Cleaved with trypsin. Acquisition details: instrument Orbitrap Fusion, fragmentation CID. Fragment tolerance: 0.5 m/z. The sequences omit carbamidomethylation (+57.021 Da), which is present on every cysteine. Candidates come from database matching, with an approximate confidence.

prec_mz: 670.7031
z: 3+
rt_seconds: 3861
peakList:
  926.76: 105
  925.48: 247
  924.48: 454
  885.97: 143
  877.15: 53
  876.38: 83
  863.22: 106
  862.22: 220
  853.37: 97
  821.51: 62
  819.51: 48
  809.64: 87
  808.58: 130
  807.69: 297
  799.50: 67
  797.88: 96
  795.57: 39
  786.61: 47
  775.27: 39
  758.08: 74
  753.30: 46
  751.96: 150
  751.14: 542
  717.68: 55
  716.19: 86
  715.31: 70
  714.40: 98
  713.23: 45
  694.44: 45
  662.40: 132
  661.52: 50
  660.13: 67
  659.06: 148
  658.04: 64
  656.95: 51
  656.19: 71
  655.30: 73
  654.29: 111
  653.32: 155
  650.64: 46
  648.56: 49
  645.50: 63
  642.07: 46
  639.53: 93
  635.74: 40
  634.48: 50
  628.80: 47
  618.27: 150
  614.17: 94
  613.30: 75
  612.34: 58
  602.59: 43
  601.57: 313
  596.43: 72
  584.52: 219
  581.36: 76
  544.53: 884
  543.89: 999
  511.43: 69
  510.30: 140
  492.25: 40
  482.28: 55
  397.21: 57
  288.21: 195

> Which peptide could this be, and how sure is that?
SATHLALDDIRESIAELR, probability 0.99

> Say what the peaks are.
288.21 [y2 +LR] | 543.89 [y9++] | 659.06 [y11++ +DD] | 751.14 [y13++ +AL] | 807.69 [y14++ +L] | 876.38 [y15++ +H] | 926.76 [y16++ +T] | 618.27 [y16+++] | 397.21 [b4] | 510.30 [b5 +L] | 581.36 [b6 +A] | 694.44 [b7 +L] | 924.48 [b9 +DD] | 797.88 [b15++] | 862.22 [b16++ +E] | 492.25 [b5-H2O] | 584.52 [y15+++ or y5-NH3] | 601.57 [y10++ or y5] | 925.48 [b9 13C]

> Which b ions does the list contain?
b4, b5, b6, b7, b9, b15 and b16.

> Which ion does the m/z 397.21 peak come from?
m/z 397.21 is identified as b4, representing the first 4 residues (SATH), charge 1+.